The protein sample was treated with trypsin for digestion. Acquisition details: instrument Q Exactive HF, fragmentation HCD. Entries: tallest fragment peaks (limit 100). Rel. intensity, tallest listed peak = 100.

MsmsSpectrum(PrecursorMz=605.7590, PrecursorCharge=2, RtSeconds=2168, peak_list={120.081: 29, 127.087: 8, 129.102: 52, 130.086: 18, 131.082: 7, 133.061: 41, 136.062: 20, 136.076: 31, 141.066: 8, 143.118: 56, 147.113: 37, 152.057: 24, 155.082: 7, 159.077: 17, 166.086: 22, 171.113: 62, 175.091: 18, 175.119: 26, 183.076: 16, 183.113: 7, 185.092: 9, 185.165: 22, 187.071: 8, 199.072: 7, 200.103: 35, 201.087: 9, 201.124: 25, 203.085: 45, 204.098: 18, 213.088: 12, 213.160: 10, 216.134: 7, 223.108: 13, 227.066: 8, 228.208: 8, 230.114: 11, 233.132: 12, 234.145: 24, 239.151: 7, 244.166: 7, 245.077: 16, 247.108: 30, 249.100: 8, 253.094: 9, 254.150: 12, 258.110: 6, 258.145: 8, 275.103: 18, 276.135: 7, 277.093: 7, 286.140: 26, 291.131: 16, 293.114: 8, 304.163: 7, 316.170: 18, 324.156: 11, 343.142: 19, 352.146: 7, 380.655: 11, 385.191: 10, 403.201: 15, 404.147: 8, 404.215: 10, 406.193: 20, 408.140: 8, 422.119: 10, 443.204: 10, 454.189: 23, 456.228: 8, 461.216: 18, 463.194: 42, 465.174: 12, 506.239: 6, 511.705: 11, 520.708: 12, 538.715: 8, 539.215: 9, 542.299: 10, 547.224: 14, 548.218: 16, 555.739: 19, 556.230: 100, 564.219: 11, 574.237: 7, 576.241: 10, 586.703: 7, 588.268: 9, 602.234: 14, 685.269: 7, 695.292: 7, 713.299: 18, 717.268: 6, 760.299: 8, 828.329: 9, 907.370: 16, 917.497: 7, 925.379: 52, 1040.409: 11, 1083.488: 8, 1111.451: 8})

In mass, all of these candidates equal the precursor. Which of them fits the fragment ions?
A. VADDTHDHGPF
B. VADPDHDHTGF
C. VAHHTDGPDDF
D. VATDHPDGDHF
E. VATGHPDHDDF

B; VADPDHDHTGF. In terms of matched b and y ions, the counts are 9 for A, 15 for B, 6 for C, 6 for D and 6 for E.

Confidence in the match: very strong
Ions assigned: 166.086 -> y(1); 223.108 -> y(2); 324.156 -> y(3); 461.216 -> y(4); 576.241 -> y(5); 713.299 -> y(6); 828.329 -> y(7); 925.379 -> y(8); 463.194 -> y(8)++; 1040.409 -> y(9); 520.708 -> y(9)++; 1111.451 -> y(10); 556.230 -> y(10)++; 171.113 -> b(2); 286.140 -> b(3); 443.204 -> y(4)-H2O; 695.292 -> y(6)-H2O; 907.370 -> y(8)-H2O; 454.189 -> y(8)-H2O++; 511.705 -> y(9)-H2O++; 547.224 -> y(10)-H2O++; 143.118 -> a(2); 258.145 -> a(3); 465.174 -> int DPDH; 602.234 -> int PDHDH; 120.081 -> immonium F